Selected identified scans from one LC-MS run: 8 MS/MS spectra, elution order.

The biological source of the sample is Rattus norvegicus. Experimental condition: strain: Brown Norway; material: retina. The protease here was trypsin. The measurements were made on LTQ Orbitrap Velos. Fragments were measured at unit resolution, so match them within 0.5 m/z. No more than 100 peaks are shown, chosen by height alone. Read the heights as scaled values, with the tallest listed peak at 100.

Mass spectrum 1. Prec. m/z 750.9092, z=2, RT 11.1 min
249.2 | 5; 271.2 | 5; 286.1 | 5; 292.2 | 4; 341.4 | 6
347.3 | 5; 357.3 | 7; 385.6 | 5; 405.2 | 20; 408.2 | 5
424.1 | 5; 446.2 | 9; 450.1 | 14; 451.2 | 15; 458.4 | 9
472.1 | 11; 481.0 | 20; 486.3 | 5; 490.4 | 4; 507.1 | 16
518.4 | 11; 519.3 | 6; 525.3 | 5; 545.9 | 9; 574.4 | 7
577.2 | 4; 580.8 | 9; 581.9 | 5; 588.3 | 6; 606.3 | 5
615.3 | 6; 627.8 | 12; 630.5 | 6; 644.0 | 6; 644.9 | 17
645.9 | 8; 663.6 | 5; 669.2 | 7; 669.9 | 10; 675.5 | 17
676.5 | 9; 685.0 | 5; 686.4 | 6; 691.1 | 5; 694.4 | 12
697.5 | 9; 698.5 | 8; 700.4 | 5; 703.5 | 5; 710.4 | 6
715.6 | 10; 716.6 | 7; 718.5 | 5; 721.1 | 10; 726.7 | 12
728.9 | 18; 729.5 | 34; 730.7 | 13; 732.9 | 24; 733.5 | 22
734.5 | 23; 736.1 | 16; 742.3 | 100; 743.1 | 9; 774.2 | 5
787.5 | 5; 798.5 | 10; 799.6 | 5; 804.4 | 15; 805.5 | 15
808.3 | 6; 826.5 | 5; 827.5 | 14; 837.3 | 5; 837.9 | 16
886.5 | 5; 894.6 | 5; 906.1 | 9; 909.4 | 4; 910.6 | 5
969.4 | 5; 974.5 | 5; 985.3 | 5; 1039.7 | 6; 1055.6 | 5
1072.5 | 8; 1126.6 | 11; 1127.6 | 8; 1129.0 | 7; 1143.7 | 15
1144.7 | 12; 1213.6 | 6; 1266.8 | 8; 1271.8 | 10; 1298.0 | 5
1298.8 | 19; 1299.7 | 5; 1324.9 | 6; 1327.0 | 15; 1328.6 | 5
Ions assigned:
* 271.2 = y2-NH3
* 341.4 = b3
* 357.3 = y3-H2O
* 446.2 = y4
* 481.0 = y8^2
* 574.4 = y5
* 580.8 = y10^2
* 644.9 = y11^2
* 675.5 = y6
* 676.5 = y6 13C
* 694.4 = y12^2
* 697.5 = b6
* 742.3 = parent-H2O^2
* 787.5 = y7-NH3
* 804.4 = y7
* 826.5 = b7
* 910.6 = b8-NH3
* 1055.6 = b9
* 1126.6 = b10
* 1127.6 = b10 13C
* 1143.7 = y10-NH3
* 1144.7 = y10-NH3 13C
* 1213.6 = b11
* 1271.8 = y11-NH3
* 1327.0 = b12
Potential peptides:
1. LVQAERETQASLR (99%)
Precursor neutral mass: 1499.804 Da; Stretches of unproven order: A4-E5

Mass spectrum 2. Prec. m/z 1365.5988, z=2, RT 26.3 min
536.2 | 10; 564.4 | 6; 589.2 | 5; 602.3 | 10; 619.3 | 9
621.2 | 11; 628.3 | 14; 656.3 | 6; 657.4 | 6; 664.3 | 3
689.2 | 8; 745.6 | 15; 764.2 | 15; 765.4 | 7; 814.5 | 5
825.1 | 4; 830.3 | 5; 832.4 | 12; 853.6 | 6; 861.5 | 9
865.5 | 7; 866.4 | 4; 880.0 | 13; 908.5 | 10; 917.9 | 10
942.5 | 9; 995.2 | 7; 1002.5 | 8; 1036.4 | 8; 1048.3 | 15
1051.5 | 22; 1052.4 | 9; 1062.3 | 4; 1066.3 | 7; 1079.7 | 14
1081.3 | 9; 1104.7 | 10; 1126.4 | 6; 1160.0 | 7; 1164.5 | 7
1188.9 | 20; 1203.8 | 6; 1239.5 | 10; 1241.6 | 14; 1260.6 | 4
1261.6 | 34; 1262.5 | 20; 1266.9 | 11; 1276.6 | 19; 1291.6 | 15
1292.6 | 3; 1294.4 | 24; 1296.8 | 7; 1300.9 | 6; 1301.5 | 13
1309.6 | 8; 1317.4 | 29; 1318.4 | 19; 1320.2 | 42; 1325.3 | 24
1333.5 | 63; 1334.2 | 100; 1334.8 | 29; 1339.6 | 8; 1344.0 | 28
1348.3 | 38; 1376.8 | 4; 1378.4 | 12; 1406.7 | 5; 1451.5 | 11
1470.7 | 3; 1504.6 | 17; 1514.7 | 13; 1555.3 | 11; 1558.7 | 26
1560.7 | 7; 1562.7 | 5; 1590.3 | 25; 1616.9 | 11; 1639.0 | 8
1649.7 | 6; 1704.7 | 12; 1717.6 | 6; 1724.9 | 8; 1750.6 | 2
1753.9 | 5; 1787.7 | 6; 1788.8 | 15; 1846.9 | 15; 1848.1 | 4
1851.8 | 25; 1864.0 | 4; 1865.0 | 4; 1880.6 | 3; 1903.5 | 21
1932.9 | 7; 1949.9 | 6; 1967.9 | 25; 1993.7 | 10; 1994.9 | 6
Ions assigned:
* 564.4 = y6
* 619.3 = b5-NH3
* 764.2 = y8
* 765.4 = y8 13C
* 832.4 = b7-H2O
* 1048.3 = y20^2 or b18^2
* 1051.5 = y11
* 1052.4 = y11 13C
* 1164.5 = y12
* 1261.6 = y13
* 1262.5 = y13 13C
* 1451.5 = b12-H2O
* 1560.7 = y16
* 1851.8 = b16
* 1949.9 = b17-NH3
* 1993.7 = y19
* 1994.9 = y19 13C
Potential peptides:
1. NC[+57.0215]M[+15.9949]LTTLC[+57.0215]C[+57.0215]GKNPLGDDEASATASK (90%)
From protein: Rhodopsin (Rho, A6IL03); Precursor neutral mass: 2729.183 Da; Stretches of unproven order: N1-T6, L7-C9, G10-N12, G15-D16, E18-A19, S20-K25

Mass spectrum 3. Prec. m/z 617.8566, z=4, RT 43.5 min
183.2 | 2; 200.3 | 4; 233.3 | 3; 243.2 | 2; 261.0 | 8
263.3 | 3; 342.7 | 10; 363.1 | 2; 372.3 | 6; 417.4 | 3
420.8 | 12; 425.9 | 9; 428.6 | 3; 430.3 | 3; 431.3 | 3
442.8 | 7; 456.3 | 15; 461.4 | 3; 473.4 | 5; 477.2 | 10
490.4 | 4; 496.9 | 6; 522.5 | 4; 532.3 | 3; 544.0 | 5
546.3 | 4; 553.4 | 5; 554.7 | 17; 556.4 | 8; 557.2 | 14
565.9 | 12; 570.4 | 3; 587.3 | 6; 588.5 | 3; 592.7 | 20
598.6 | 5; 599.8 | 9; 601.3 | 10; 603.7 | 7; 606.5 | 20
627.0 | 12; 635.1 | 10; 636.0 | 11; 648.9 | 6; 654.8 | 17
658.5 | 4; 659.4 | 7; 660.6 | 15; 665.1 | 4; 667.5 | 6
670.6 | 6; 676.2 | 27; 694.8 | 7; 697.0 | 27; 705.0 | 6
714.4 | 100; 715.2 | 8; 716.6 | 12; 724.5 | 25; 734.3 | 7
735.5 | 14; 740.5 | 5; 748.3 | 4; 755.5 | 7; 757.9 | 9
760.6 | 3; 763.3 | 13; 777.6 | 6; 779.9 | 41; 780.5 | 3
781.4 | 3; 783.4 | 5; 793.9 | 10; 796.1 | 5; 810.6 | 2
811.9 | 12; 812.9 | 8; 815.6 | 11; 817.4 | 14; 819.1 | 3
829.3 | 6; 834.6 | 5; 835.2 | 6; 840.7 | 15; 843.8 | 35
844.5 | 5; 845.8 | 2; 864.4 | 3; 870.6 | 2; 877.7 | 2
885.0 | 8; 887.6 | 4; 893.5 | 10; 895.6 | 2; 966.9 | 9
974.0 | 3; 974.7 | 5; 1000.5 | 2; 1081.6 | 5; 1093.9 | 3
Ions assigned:
* 490.4 = b4
* 556.4 = b11-H2O^2
* 587.3 = b5
* 635.1 = y11^2
* 660.6 = y19^3
* 670.6 = y12^2
* 714.4 = y13^2
* 779.9 = y14^2
* 783.4 = b7
* 843.8 = y16^2
* 893.5 = b9-H2O or y17^2
Potential peptides:
1. VQVYPPVGAMSAPTQLQLSLLKK (99%)
Precursor neutral mass: 2467.397 Da; Stretches of unproven order: V1-Y4, P6-V7, G8-A9, P13-K23

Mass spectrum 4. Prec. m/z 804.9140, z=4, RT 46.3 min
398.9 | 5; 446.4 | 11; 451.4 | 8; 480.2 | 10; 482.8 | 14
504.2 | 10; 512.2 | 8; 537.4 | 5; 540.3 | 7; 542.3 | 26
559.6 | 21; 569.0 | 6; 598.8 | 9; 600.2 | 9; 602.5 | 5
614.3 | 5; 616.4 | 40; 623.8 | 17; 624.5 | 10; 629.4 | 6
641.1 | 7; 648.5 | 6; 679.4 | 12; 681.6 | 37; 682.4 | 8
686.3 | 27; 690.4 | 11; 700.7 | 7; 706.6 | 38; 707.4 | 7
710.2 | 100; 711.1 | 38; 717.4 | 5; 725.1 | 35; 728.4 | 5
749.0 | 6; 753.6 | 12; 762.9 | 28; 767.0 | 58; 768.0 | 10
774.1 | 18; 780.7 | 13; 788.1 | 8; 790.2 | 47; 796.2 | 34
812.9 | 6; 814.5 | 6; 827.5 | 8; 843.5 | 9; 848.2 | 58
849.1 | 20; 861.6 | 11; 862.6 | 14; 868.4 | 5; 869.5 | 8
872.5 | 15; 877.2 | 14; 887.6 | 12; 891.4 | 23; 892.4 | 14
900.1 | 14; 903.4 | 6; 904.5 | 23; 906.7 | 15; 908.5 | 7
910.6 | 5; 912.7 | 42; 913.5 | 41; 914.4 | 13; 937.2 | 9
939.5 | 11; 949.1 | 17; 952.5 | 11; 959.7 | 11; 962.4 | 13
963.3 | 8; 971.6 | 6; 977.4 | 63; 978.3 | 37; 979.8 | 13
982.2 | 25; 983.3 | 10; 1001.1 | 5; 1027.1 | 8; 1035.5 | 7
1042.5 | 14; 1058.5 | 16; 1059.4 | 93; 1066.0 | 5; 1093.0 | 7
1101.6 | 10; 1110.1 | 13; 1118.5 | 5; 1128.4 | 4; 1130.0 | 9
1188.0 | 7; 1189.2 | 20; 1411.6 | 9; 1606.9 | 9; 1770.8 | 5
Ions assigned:
* 616.4 = b5
* 681.6 = y12^2
* 686.3 = y6
* 710.2 = y13^2
* 814.5 = a7
* 843.5 = b14^2
* 848.2 = y15^2
* 900.1 = b15^2
* 903.4 = y16-H2O^2
* 912.7 = y16^2
* 977.4 = y17^2
* 1058.5 = y18^2
* 1101.6 = b10
* 1110.1 = b19^2
* 1188.0 = y21^2
Potential peptides:
1. C[+57.0215]LTKLPEGTTYEEYLGAEYLQAVGNIRK (90%)
Precursor neutral mass: 3215.627 Da; Stretches of unproven order: C1-L5, P6-E7, G8-T10, A17-Y19, L20-A22, V23-K28

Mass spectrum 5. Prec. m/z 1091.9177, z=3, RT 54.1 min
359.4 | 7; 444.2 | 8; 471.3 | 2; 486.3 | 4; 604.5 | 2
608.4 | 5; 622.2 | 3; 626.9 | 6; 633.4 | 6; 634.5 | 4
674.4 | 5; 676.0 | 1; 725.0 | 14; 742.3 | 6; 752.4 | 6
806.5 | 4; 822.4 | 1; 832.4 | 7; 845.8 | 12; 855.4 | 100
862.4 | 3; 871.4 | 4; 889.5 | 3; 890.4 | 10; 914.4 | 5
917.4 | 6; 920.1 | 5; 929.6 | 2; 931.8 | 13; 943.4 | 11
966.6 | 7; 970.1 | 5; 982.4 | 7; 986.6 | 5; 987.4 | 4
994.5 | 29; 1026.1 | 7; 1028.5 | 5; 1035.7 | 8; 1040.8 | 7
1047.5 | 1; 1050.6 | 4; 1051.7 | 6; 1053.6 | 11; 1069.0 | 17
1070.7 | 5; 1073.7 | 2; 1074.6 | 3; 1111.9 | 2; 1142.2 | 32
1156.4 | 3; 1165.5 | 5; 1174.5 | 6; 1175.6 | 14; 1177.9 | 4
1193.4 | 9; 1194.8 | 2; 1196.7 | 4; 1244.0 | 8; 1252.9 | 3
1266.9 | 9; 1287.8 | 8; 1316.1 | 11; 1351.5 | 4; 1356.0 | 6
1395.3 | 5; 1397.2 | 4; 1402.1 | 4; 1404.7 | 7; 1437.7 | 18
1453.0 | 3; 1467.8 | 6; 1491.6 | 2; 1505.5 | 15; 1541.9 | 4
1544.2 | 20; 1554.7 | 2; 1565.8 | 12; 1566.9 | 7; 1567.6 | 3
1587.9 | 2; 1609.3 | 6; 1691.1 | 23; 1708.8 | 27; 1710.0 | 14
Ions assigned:
* 444.2 = b4-H2O
* 486.3 = y4
* 742.3 = y7
* 806.5 = y15^2
* 845.8 = y16-H2O^2
* 855.4 = y16^2
* 889.5 = y8
* 966.6 = b8
* 994.5 = b18^2
* 1040.8 = y20^2
* 1050.6 = b19^2
* 1142.2 = b21^2
* 1174.5 = y11
* 1193.4 = b22^2
* 1266.9 = b23^2
* 1287.8 = y12
* 1437.7 = b13
* 1544.2 = y28^2
* 1565.8 = b14
* 1566.9 = b14 13C
* 1708.8 = y16
* 1710.0 = y16 13C
Potential peptides:
1. SVFKPFIFEVGVSQPPQVLSPTFGAQDPVR (90%)
From protein: Secernin-2 (Scrn2, Q6AYR8); Precursor neutral mass: 3272.731 Da; Stretches of unproven order: S1-V2, F3-F8, E9-V10, G11-S13, P16-V18, S20-P21, G24-Q26, D27-R30

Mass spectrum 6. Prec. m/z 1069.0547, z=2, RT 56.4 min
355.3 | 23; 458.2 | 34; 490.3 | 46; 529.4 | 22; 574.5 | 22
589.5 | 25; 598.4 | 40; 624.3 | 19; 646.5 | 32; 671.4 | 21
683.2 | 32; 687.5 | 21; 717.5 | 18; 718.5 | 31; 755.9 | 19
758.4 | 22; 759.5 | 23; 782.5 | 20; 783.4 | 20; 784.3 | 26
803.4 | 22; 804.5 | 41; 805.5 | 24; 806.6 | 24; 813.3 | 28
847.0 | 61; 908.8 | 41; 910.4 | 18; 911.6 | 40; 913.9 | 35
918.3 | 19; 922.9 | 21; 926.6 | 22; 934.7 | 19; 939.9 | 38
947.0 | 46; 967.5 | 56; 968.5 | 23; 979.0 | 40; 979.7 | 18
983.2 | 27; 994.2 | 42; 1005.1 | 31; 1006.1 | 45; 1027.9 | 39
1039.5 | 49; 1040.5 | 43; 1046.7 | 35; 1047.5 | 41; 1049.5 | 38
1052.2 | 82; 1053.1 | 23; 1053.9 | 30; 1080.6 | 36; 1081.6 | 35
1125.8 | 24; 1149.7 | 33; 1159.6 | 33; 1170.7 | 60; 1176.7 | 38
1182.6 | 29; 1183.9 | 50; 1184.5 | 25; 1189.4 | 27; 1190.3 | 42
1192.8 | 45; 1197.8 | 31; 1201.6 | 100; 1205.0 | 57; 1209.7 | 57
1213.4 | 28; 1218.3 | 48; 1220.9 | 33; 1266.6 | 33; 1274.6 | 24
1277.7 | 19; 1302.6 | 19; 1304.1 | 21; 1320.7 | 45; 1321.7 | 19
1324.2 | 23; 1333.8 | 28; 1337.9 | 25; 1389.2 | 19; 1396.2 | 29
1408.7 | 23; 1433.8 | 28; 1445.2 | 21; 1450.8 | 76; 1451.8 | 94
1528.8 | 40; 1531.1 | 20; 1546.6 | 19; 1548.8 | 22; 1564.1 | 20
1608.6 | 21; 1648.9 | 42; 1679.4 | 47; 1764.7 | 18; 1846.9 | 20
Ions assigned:
* 490.3 = y4
* 589.5 = y5
* 687.5 = b6
* 717.5 = y6
* 782.5 = b7-H2O or y13^2
* 783.4 = b7-NH3
* 804.5 = y7
* 805.5 = y7 13C
* 967.5 = y8
* 968.5 = y8 13C
* 1039.5 = b9-H2O
* 1080.6 = y9
* 1170.7 = b10
* 1209.7 = y10
* 1333.8 = b11
* 1433.8 = y12-NH3
* 1450.8 = y12
* 1548.8 = b13
Potential peptides:
1. NMAEQIIQEIYSQVQSKK (99%)
From protein: Transketolase (Tkt, P50137); Precursor neutral mass: 2136.095 Da; Stretches of unproven order: N1-I6, I7-Q8, Q15-K18

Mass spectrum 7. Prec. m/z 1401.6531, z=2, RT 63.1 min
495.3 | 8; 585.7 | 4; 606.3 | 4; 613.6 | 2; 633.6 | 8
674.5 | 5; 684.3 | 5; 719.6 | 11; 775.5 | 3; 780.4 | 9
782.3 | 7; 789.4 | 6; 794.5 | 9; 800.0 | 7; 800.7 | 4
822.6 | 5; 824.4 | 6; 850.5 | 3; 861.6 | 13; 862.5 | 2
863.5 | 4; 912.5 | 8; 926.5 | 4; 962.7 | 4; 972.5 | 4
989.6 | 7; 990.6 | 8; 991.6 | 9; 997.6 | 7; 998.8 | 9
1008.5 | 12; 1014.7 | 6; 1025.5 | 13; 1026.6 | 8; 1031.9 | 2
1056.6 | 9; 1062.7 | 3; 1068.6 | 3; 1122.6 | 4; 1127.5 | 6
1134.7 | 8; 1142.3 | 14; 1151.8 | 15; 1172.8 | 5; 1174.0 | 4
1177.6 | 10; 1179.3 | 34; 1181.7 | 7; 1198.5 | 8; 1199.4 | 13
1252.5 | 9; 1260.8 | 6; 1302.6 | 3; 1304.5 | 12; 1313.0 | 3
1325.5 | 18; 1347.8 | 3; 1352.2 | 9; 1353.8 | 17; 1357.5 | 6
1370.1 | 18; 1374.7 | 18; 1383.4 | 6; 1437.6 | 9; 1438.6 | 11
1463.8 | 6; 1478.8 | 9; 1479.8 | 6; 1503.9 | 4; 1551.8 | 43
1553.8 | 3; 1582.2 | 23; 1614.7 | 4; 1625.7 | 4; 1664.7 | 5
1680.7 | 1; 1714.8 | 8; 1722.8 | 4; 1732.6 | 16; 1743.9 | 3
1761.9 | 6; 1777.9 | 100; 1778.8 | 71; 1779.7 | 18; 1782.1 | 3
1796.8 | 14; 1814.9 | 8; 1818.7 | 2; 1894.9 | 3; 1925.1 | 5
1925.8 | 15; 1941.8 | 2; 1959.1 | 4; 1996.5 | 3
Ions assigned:
* 606.3 = y5
* 719.6 = y13^2 or y6
* 850.5 = a7
* 861.6 = y8
* 862.5 = y8 13C
* 972.5 = y9-NH3
* 989.6 = y9
* 997.6 = a8
* 1008.5 = b8-NH3
* 1025.5 = b8
* 1026.6 = b8 13C
* 1122.6 = b9
* 1177.6 = y11
* 1181.7 = y20^2
* 1347.8 = b11-H2O
* 1352.2 = y23^2
* 1437.6 = y13
* 1478.8 = b12
* 1479.8 = b12 13C
* 1551.8 = y14
* 1625.7 = b13
* 1664.7 = b14-H2O
* 1680.7 = y15
* 1777.9 = y16
* 1778.8 = y16 13C
* 1796.8 = b15-NH3
* 1941.8 = b16
Potential peptides:
1. VLLDNYC[+57.0215]FPENLM[+15.9949]GMQAAIEQAMK (99%)
From protein: Retinol-binding protein 3 (Rbp3, G3V8Q4); Precursor neutral mass: 2801.292 Da; Stretches of unproven order: L2-D4, N5-F8, G14-M15, A17-I19, E20-K24

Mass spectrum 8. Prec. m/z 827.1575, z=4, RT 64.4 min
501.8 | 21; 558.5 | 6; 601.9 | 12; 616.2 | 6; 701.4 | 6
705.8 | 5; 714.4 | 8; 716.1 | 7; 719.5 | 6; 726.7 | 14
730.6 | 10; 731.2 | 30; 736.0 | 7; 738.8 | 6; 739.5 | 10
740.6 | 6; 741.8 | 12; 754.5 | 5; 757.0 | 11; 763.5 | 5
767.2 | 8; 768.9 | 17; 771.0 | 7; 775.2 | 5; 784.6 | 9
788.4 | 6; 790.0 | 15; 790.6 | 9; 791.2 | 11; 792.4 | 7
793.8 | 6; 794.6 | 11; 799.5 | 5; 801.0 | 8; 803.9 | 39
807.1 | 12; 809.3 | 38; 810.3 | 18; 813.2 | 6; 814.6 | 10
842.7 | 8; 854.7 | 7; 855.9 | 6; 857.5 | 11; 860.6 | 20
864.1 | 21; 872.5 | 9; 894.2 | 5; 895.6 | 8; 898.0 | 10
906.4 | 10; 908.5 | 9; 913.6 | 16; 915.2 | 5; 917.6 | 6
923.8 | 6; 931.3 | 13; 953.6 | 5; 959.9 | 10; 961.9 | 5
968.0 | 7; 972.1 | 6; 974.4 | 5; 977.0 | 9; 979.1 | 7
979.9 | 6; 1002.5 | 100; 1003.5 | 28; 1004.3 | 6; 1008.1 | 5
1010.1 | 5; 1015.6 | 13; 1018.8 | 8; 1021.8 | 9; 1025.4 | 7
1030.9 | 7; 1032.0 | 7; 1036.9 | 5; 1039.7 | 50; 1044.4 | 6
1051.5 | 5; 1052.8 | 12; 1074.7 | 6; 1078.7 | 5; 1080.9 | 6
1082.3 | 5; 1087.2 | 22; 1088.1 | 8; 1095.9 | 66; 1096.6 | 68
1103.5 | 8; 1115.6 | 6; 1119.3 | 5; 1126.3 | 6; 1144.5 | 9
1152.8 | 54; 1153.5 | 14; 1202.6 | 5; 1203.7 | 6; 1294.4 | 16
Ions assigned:
* 501.8 = y10^2
* 601.9 = b11^2
* 701.4 = y7-H2O
* 719.5 = y7
* 739.5 = b13^2
* 803.9 = b14^2
* 860.6 = b15^2
* 979.1 = y18^2
* 1002.5 = y10
* 1003.5 = y10 13C
* 1039.7 = b18^2
* 1052.8 = y19^2
* 1087.2 = b19-H2O^2
* 1095.9 = b19^2
* 1115.6 = y11
* 1152.8 = b20^2
* 1202.6 = b11
* 1294.4 = b23^2
Potential peptides:
1. VFVHGDDLDGFFQEIDENILPADFGGTLPK (90%)
From protein: Retinaldehyde-binding protein 1 (Rlbp1, A6JC48); Precursor neutral mass: 3304.601 Da; Stretches of unproven order: V1-F11, D16-N18, P21-D23, F24-K30